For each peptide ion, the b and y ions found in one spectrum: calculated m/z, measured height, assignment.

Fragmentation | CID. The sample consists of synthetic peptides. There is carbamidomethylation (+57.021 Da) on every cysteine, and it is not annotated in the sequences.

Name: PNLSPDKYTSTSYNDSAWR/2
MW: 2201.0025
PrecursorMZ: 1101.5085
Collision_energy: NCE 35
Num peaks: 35
325.187 53 b3
361.198 26 y2
412.219 105 b4
519.267 933 y4
624.299 250 b6
634.294 131 y5
748.337 131 y6
752.394 105 b7
789.863 79 y13++
842.378 79 b15++
847.376 79 y14++
885.894 26 b16++
895.903 421 y15++
911.401 237 y7
915.457 276 b8
921.413 53 b17++
939.419 237 y16++
995.961 302 y17++
998.433 421 y8
1014.453 53 b18++
1016.505 197 b9
1052.982 355 y18++
1186.512 605 y10
1204.584 79 b11
1287.560 999 y11
1291.616 105 b12
1450.623 723 y12
1454.680 53 b13
1568.723 79 b14
1578.718 657 y13
1683.750 749 b15
1693.745 53 y14
1790.798 946 y15
1877.830 92 y16
1990.914 13 y17

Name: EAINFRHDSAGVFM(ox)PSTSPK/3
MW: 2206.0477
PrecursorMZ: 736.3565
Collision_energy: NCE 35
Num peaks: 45
244.166 46 y2
331.198 35 y3
382.186 23 y7++
432.245 23 y4
434.725 35 b7++
455.721 105 y8++
492.238 81 b8++
505.255 23 y9++
519.277 35 y5
533.766 23 y10++
535.754 174 b9++
569.284 23 y11++
571.273 279 b10++
575.282 23 b5
599.784 558 b11++
612.800 23 y12++
616.330 790 y6
649.318 999 b12++
670.314 58 y13++
722.852 360 b13++
731.383 23 b6
763.365 290 y7
796.370 546 b14++
816.894 139 y15++
844.896 12 b15++
868.442 46 b7
888.412 35 b16++
890.428 174 y16++
910.434 859 y8
938.936 93 b17++
947.449 360 y17++
982.452 151 b18++
983.469 70 b8
1003.991 151 y18++
1009.502 116 y9
1030.978 23 b19++
1039.510 23 y19++
1066.524 302 y10
1070.501 23 b9
1137.561 81 y11
1141.538 35 b10
1198.560 23 b11
1224.593 105 y12
1297.628 81 b12
1339.620 23 y13

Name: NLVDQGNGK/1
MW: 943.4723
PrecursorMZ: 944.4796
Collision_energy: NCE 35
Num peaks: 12
318.177 50 y3
327.203 60 b3
375.199 230 y4
442.230 40 b4
503.257 659 y5
570.288 50 b5
618.284 999 y6
627.310 70 b6
717.353 410 y7
741.353 170 b7
798.374 160 b8
830.437 160 y8

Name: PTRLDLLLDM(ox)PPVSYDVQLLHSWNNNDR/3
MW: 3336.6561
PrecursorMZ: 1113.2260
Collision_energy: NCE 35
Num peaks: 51
521.726 30 y8++
583.320 60 b5
592.821 10 b10++
632.275 40 y5
634.810 10 y10++
641.347 10 b11++
689.874 20 b12++
696.404 30 b6
698.839 20 y11++
739.408 30 b13++
748.374 80 y12++
805.887 40 y13++
809.488 60 b7
818.354 80 y6
887.419 20 y14++
905.386 240 y7
922.572 90 b8
930.935 30 y15++
971.503 20 b17++
980.469 20 y16++
1028.995 80 y17++
1035.532 40 b18++
1037.599 330 b9
1042.445 260 y8
1077.522 170 y18++
1092.074 999 b19++
1148.616 20 b20++
1151.039 190 y19++
1155.529 120 y9
1184.634 120 b10
1208.553 50 y20++
1217.146 110 b21++
1260.662 60 b22++
1265.095 60 y21++
1268.613 70 y10
1281.687 10 b11
1321.637 70 y22++
1353.702 20 b23++
1378.179 50 y23++
1378.740 80 b12
1396.672 80 y11
1410.723 30 b24++
1467.745 30 b25++
1477.808 20 b13
1495.740 50 y12
1524.766 10 b26++
1582.280 90 b27++
1610.767 20 y13
1620.809 10 y27++
1773.830 10 y14
1842.931 40 b16

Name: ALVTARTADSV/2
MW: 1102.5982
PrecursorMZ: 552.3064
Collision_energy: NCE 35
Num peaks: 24
185.128 230 b2
205.118 130 y2
284.197 250 b3
320.145 150 y3
357.219 30 b7++
385.245 140 b4
391.182 20 y4
392.737 30 b8++
410.712 20 y8++
450.251 40 b9++
456.282 110 b5
460.246 549 y9++
492.230 150 y5
493.767 669 b10++
516.788 20 y10++
612.383 240 b6
648.331 300 y6
713.430 110 b7
719.368 340 y7
784.468 639 b8
820.416 999 y8
899.495 420 b9
919.484 619 y9
986.527 120 b10

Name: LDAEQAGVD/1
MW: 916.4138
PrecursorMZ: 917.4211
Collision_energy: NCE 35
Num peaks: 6
489.230 30 y5
557.257 80 b5
628.294 150 b6
685.315 110 b7
689.310 20 y7
784.384 999 b8

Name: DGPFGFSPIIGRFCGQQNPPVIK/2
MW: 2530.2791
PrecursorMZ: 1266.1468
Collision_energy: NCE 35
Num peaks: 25
553.371 120 y5
667.414 20 y6
912.501 40 y16++
956.017 30 y17++
980.552 20 y9
989.965 20 b18++
1029.551 20 y18++
1031.520 20 b10
1038.491 20 b19++
1058.062 40 y19++
1131.596 20 y20++
1136.552 50 b21++
1140.583 10 y10
1180.123 20 y21++
1193.094 60 b22++
1208.633 999 y22++
1244.642 20 b12
1391.711 10 b13
1500.774 50 y13
1551.741 20 b14
1613.858 20 y14
1736.821 20 b16
1823.995 20 y16
1864.880 70 b17
1978.923 130 b18

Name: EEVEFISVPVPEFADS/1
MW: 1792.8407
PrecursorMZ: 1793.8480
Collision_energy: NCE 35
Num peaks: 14
665.278 300 y6
747.356 10 b6
834.388 10 b7
861.399 999 y8
933.456 60 b8
960.467 80 y9
1047.499 120 y10
1129.578 20 b10
1160.583 30 y11
1307.652 30 y12
1436.694 10 y13
1502.741 10 b13
1573.778 10 b14
1688.805 30 b15

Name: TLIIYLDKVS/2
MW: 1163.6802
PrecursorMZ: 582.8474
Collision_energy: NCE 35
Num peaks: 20
205.118 40 y2
215.139 60 b2
281.166 20 y5++
328.223 80 b3
333.213 30 y3
441.307 80 b4
448.240 50 y4
475.781 60 y8++
480.792 400 b8++
530.326 999 b9++
532.324 90 y9++
561.324 300 y5
604.370 40 b5
717.455 80 b6
724.388 150 y6
832.482 60 b7
837.472 100 y7
950.556 90 y8
960.576 699 b8
1059.645 430 b9